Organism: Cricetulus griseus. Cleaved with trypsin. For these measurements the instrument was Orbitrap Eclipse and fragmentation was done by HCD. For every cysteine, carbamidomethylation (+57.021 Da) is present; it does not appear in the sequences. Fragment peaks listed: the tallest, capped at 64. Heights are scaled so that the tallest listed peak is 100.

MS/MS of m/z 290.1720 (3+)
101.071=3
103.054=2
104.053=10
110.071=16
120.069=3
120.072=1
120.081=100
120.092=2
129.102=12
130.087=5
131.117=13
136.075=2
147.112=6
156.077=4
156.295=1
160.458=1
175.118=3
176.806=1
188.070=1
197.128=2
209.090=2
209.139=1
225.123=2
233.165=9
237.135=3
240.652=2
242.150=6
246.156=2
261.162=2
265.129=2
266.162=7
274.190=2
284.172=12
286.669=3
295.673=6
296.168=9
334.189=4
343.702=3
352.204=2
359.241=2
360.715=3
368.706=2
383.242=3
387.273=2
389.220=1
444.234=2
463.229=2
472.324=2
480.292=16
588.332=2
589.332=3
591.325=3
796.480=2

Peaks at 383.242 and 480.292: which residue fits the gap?
A residue mass of 97.053, that of proline (P), matches the observed gap of 97.050.

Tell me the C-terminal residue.
Lysine, i.e. K.

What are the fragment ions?
immonium Q 101.071, immonium H 110.071, immonium F 120.081, y(1)-H2O 129.102, y(1)-NH3 130.087, y(1) 147.112, int. PV 197.128, int. VH-CO 209.139, a(2) 233.165, int. VH 237.135, y(4)^2 240.652, int. LQ 242.150, b(2) 261.162, y(2)-H2O 266.162, y(2) 284.172, y(5)-NH3^2 296.168, int. PVH 334.189, y(3) 383.242, b(3) 389.220, y(4) 480.292, y(5)-NH3 591.325

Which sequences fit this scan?
FLQPVHK, 98%

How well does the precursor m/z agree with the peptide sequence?
The theoretical value, m/z 290.1728, yields a relative error of -2.9 ppm.

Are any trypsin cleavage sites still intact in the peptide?
It has none.

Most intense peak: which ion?
Identity of m/z 120.081: immonium F - the immonium ion of phenylalanine.

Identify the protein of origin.
Protein transport protein SEC23 (Sec23b, A0A3L7HE66), residues 231 to 237 (other genes whose proteins hold it: 1).